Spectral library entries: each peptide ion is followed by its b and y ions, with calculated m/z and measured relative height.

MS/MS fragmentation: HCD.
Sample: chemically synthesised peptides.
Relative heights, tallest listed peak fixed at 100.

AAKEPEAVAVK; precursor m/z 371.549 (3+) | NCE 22
143.081, 33% b2
147.113, 29% y1
208.647, 16% y4^2
244.166, 9% y5^2
246.181, 24% y2
249.140, 8% b5^2
271.176, 7% b3
313.661, 40% b6^2
317.218, 80% y3
349.179, 16% b7^2
357.213, 14% y7^2
398.714, 4% b8^2
400.219, 26% b4
416.287, 63% y4
434.232, 2% b9^2
485.782, 81% y9^2
487.324, 100% y5
497.272, 17% b5
521.301, 87% y10^2
616.366, 10% y6
626.314, 36% b6
697.352, 41% b7
713.419, 46% y7
796.420, 3% b8
842.462, 20% y8
867.457, 2% b9

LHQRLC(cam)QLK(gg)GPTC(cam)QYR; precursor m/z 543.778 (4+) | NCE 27
175.119, 17% y1
251.150, 96% b2
268.159, 9% b4^2
313.639, 17% y4^2
338.182, 27% y2
412.690, 71% y6^2
431.240, 30% b9^3
441.200, 21% y7^2
450.247, 10% b10^3
466.241, 30% y3
468.745, 28% b7^2
482.598, 29% b11^3
516.281, 46% b12^3
525.287, 71% b8^2
562.269, 16% y8^2
618.811, 17% y9^2
626.271, 100% y4
641.321, 81% y14^3
646.356, 19% b9^2
674.867, 32% b10^2
687.007, 81% y15^3
727.319, 42% y5
824.372, 89% y6
881.393, 75% y7

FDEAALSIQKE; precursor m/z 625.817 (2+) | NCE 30
148.060, 24% y1
263.103, 100% b2
276.155, 56% y2
392.145, 46% b3
404.214, 27% y3
463.182, 24% b4
517.298, 18% y4
534.219, 17% b5
604.330, 69% y5
647.304, 7% b6
717.414, 53% y6
734.336, 4% b7
788.451, 57% y7
847.420, 3% b8
859.488, 42% y8
988.531, 38% y9
1103.558, 21% y10

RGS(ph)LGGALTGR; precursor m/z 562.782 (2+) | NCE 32
175.119, 46% y1
214.130, 43% b2
232.140, 14% y2
333.188, 13% y3
381.128, 9% b3
551.234, 13% b5
574.331, 15% y6
608.255, 10% b6
631.352, 81% y7
679.292, 23% b7
744.436, 100% y8
792.376, 28% b8

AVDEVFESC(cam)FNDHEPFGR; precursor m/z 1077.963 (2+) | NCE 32
171.113, 14% b2
175.119, 9% y1
232.140, 9% y2
286.140, 29% b3
379.209, 5% y3
415.182, 52% b4
476.262, 100% y4
514.251, 14% b5
605.304, 18% y5
639.770, 5% y10^2
661.319, 5% b6
683.286, 7% y11^2
742.363, 59% y6
747.807, 5% y12^2
790.362, 4% b7
821.341, 16% y13^2
857.390, 15% y7
870.875, 12% y14^2
935.397, 10% y15^2
971.433, 15% y8
992.910, 14% y16^2
1037.424, 3% b9
1118.501, 27% y9
1278.532, 19% y10
1365.564, 52% y11
1494.607, 38% y12
1550.622, 8% b13
1641.675, 54% y13
1679.664, 10% b14
1740.744, 8% y14
1869.786, 3% y15
1984.813, 2% y16

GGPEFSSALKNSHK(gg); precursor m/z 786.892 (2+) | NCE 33
212.103, 25% b3
261.156, 38% y1
341.146, 37% b4
398.215, 35% y2
485.247, 32% y3
488.214, 14% b5
543.289, 5% y9^2
575.246, 6% b6
599.290, 39% y4
616.823, 18% y10^2
727.385, 43% y5
729.870, 39% y12^2
733.315, 4% b8
758.381, 14% y13^2
840.469, 31% y6
846.399, 5% b9
911.506, 32% y7
974.494, 4% b10
998.538, 50% y8
1085.570, 100% y9
1088.537, 6% b11
1175.569, 4% b12
1232.638, 45% y10
1312.628, 10% b13
1361.681, 10% y11